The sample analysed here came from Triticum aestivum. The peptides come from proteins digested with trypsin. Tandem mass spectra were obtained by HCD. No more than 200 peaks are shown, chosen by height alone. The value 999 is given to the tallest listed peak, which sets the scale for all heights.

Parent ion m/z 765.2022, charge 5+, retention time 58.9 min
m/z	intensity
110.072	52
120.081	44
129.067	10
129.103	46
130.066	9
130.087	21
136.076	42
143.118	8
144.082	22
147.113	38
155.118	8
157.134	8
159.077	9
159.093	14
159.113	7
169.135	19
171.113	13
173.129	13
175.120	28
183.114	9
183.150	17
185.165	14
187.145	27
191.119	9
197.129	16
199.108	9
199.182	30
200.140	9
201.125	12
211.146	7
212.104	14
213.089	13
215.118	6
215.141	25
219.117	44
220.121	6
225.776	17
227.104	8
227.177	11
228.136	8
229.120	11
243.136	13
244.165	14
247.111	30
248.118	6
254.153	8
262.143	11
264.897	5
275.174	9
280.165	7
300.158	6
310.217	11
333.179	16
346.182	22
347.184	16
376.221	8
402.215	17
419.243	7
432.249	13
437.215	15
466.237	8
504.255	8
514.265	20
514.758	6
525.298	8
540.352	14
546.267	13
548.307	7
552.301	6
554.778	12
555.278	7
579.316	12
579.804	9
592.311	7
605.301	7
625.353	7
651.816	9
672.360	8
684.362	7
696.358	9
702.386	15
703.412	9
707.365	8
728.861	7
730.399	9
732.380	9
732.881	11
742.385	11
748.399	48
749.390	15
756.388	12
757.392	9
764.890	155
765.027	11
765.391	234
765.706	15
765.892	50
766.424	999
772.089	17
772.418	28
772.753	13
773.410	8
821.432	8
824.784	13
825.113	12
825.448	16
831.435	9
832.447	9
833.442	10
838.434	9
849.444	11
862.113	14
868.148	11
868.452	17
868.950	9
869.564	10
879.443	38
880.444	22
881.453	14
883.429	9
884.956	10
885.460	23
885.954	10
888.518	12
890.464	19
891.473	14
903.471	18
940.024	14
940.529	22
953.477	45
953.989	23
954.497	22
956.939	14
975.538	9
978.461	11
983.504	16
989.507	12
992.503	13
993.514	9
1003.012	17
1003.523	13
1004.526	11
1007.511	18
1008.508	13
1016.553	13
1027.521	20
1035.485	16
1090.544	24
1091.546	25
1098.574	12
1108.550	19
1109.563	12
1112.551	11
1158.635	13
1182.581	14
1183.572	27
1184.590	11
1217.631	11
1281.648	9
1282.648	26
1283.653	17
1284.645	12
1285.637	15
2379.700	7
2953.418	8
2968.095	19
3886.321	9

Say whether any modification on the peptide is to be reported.
Nope.

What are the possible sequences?
* DAIHPTLMQTLEGTPVLVHAGPFANIAHGNSSIVADK (confidence 0.99)

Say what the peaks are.
110.072 [H immonium], 748.399 [b7], 129.103 [y1-H2O], 953.477 [y19++], 120.081 [F immonium], 879.443 [b8], 147.113 [y1], 772.418 [y23+++ iso1], 1091.546 [b10-NH3], 1090.544 [b10-H2O], 880.444 [b8 iso1], 346.182 [internal TLM], 130.087 [y1-NH3], 1027.521 [y10], 514.265 [y10++], 1108.550 [b10], 890.464 [y9], 1007.511 [b9], 1003.012 [y20++], 772.089 [y23+++], 333.179 [y3], 825.448 [y25+++ iso2], 437.215 [b4], 891.473 [y9 iso1], 881.453 [b8 iso2], 546.267 [b10-NH3++], 824.784 [y25+++], 1008.508 [b9 iso1], 772.753 [y23+++ iso2], 432.249 [y4], 1098.574 [y11], 825.113 [y25+++ iso1], 989.507 [b9-H2O], 1109.563 [b10 iso1], 554.778 [b10++], 262.143 [y2], 310.217 [internal PVL], 849.444 [y17++], 833.442 [y8], 884.956 [y18++], 159.077 [a2], 730.399 [b7-H2O], 504.255 [b9++], 555.278 [b10++ iso1], 419.243 [internal AIHP], 300.158 [b3]

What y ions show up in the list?
y1, y2, y3, y4, y8, y9, y10, y11, y17, y18, y19, y20, y23 and y25.

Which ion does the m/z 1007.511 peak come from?
What appears at m/z 1007.511 is b9, namely the first 9 residues (DAIHPTLMQ), charge 1+.

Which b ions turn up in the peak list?
b3, b4, b7, b8, b9 and b10.

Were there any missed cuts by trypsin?
Zero.